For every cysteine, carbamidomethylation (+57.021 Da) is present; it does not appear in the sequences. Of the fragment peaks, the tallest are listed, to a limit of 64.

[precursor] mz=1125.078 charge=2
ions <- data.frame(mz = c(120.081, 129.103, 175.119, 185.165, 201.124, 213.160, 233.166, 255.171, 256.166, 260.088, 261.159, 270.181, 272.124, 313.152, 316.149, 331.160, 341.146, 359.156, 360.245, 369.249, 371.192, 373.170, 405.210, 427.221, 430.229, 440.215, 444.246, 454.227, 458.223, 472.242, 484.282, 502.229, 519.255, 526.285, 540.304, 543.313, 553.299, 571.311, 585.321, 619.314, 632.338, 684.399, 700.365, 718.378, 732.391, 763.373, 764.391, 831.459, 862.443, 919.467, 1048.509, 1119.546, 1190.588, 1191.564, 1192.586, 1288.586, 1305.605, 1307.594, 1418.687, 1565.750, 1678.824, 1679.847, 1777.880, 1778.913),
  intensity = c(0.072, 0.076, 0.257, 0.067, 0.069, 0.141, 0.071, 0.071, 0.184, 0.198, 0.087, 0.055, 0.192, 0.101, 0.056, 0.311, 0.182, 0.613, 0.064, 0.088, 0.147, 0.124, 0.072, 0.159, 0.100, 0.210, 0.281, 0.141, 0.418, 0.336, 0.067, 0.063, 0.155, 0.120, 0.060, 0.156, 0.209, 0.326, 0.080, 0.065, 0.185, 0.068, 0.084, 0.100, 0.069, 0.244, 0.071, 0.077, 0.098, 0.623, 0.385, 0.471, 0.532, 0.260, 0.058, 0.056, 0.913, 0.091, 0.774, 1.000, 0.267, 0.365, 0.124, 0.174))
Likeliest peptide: ISDGVVLFIDAAEGVMLNTER (99%)
Mods: none | Molecular formula: C98H161N25O33S | Monoisotopic mass: 2248.1409 Da | Bond coverage: 18 of 20 | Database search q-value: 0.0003 | Source protein: 116 kDa U5 small nuclear ribonucleoprotein component (Eftud2, F1LM66) | Residues: 218-238 | Neutral mass: 2248.141 Da
Peak assignments: F immonium 120.08, y1 175.12, internal-VL-CO 185.17, b2 201.12, internal-VL 213.16, internal-LF-CO 233.17, internal-GVV 256.17, internal-SDG 260.09, internal-LF 261.16, internal-DGV 272.12, b3 316.15, internal-SDGV 359.16, internal-GVVL 369.25, internal-DGVV 371.19, b4 373.17, y3 405.21, a5 444.25, b5-H2O 454.23, internal-LNTE 458.22, b5 472.24, y4-NH3 502.23, y4 519.26, a6 543.31, b6-H2O 553.30, b6 571.31, y5 632.34, b7 684.40, y6 763.37, b8 831.46, y7 862.44, y8 919.47, y9 1048.51, y10 1119.55, y11 1190.59, y12-NH3 1288.59, y12 1305.61, y13 1418.69, y14 1565.75, y15 1678.82, y16 1777.88

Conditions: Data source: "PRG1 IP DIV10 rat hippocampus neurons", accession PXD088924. The sample analysed here came from Rattus norvegicus. For digestion, trypsin was used. Tandem mass spectra were obtained on Q Exactive HF-X. Peaks come from MaxQuant's processed lists, in which most multiply charged fragments are given as 1+.